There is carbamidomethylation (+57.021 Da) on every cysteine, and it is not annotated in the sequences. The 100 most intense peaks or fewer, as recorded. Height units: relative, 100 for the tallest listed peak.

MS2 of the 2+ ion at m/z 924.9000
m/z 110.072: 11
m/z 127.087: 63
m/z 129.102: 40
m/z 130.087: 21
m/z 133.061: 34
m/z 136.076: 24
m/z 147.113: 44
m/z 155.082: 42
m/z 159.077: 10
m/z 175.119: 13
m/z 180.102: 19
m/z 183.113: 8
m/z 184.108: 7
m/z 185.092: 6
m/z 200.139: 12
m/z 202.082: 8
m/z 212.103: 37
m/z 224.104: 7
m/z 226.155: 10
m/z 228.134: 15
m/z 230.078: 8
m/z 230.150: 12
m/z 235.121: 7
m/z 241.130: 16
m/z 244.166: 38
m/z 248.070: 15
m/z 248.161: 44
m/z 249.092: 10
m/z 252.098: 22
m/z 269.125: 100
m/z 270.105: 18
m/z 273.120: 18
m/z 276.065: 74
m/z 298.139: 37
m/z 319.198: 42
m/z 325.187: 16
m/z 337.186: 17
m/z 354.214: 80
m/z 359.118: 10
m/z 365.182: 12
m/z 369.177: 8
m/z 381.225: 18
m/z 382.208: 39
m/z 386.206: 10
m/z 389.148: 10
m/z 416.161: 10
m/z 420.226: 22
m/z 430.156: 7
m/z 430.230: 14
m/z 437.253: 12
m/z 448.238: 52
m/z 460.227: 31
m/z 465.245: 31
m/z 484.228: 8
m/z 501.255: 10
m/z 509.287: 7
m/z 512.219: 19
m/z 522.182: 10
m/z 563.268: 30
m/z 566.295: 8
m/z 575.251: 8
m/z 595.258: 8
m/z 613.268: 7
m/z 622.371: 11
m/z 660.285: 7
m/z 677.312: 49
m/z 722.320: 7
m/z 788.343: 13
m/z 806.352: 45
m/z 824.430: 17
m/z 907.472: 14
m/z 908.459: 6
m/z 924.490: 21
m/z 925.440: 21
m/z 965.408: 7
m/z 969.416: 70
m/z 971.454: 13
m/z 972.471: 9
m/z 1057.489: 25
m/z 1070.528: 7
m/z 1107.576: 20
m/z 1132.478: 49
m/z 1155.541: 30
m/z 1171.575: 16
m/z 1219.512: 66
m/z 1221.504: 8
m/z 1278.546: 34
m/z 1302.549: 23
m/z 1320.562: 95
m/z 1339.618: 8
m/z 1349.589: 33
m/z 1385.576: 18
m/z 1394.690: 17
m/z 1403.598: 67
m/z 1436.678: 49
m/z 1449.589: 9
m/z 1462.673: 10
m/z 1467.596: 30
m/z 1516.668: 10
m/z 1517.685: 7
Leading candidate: GPNLM[+15.9949]TSYYENDEATK
P(correct): 99%
Modified residues: oxidation on M5
Calculated monoisotopic mass: 1847.7884 Da
Mass error: -1.6 ppm
Intensity explained: 61%
Cleavages seen: 14 of 15
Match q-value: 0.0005
Observed mass: 1847.785 Da
Order taken from the database: G1-P2
Labelled peaks: 127.09 a2, 129.10 y1-18, 130.09 y1-17, 136.08 Y immonium, 147.11 y1, 155.08 b2, 184.11 internal PN-28, 200.14 internal NL-28, 202.08 internal ND-28, 212.10 internal PN, 228.13 internal NL, 230.08 internal ND, 230.15 y2-18, 241.13 a3, 248.16 y2, 249.09 internal M[+15.9949]T, 252.10 b3-17, 269.13 b3, 319.20 y3, 325.19 internal PNL, 354.21 a4, 359.12 internal END, 365.18 b4-17, 382.21 b4, 430.16 internal NDEA, 430.23 y4-18, 448.24 y4, 465.25 b5-64, 512.22 b5-17, 522.18 internal YEND, 563.27 y5, 566.30 b6-64, 613.27 b6-17, 660.29 y6-17, 677.31 y6, 788.34 y7-18, 806.35 y7, 969.42 y8, 1132.48 y9, 1219.51 y10, 1302.55 y11-18, 1320.56 y11, 1403.60 y12-64, 1449.59 y12-18, 1467.60 y12

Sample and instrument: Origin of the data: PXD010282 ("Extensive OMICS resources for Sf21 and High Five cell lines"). The study covers Spodoptera frugiperda and Trichoplusia ni. Sample details: strain: Sf21; material: cells; extract: tryptic peptides, high pH reversed-phase prefractionated; method: MaxQuant Andromeda peak list, HCD FTMS. The sample was digested using trypsin. Peaks come from MaxQuant's processed lists, in which most multiply charged fragments are given as 1+.